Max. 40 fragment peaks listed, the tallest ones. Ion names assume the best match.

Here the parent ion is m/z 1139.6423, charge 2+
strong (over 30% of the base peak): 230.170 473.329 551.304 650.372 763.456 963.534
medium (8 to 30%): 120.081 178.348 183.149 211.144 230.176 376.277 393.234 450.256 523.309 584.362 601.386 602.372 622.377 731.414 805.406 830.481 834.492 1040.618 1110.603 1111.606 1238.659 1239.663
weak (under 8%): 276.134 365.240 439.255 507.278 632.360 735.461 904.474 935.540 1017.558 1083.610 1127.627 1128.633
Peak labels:
- 120.08: imm F
- 183.15: int(PL-28)
- 211.14: int(PL)
- 230.17: intact tag
- 276.13: int(FQ)
- 365.24: a1
- 376.28: y1
- 393.23: b1
- 439.26: int(PLVE)
- 450.26: b2
- 473.33: y2
- 523.31: a3
- 551.30: b3
- 584.36: y3-18
- 602.37: y3
- 622.38: a4
- 632.36: b4-18
- 650.37: b4
- 731.41: y4
- 735.46: a5
- 763.46: b5
- 830.48: y5
- 834.49: b6
- 935.54: a7
- 963.53: b7
- 1040.62: y7
- 1110.60: b8
- 1111.61: b8 13C
- 1238.66: b9
- 1239.66: b9 13C
Proposed peptide: [TMT6plex]-YGTVLAEFQPLVEEPK[TMT6plex] - secure, 99%
Modifications: a TMT 6/10/11-plex tag on the N-terminus and a TMT 6/10/11-plex tag on K16; Molecular formula: C101[13C]8H170N20[15N]2O30; Precursor mass error: +1.7 ppm; Source protein: Albumin (Alb, P07724); Organism: Mus musculus; Neutral mass: 2277.270 Da; Order taken from the database: P10-L11

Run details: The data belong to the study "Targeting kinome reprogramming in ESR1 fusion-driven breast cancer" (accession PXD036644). Organisms in this study: Homo sapiens and Mus musculus. The sample: material: patient-derived xenograft tumor; clinical group: ER-positive breast cancer; fraction: 05. Protease: trypsin. Acquisition details: instrument LTQ Orbitrap, fragmentation HCD.